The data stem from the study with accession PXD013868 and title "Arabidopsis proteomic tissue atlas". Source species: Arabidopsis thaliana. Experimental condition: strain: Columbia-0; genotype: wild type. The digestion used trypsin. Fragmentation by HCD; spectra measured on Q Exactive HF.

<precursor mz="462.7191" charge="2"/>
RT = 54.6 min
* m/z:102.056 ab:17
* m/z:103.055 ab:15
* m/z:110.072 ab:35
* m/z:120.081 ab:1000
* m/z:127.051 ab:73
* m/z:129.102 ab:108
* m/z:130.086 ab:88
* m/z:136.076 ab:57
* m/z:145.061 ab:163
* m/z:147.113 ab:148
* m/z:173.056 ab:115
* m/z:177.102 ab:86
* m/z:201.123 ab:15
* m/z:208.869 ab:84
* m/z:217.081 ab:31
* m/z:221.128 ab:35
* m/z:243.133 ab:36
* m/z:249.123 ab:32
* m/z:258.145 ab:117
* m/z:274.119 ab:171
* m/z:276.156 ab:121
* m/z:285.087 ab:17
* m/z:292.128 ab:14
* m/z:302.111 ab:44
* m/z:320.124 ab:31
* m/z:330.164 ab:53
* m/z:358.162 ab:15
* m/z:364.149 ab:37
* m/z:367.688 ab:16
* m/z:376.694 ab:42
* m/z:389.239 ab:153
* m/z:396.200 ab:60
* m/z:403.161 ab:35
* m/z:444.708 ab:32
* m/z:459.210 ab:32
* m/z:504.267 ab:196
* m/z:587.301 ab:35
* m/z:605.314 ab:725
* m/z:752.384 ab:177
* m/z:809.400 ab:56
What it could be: {"DGFTDLEK": "99%"}
Modifications: none
Elemental formula: C40H61N9O16
Theoretical neutral mass: 923.4236 Da
Mass error: +0.0 ppm
Bond coverage: 7 of 7
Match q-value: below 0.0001
Fragment assignments:
102.06: immonium E
120.08: immonium F
129.10: y1-H2O
130.09: y1-NH3
145.06: a2
147.11: y1
173.06: b2
217.08: internal TD
221.13: internal FT-CO
243.13: internal LE
249.12: internal FT
258.15: y2-H2O
276.16: y2
292.13: a3
302.11: b3-H2O
320.12: b3
330.16: internal TDL
358.16: internal DLE
364.15: internal FTD
367.69: y6-H2O^2
376.69: y6^2
389.24: y3
396.20: y7-H2O^2
403.16: b4-H2O
459.21: internal TDLE
504.27: y4
587.30: y5-H2O
605.31: y5
752.38: y6
809.40: y7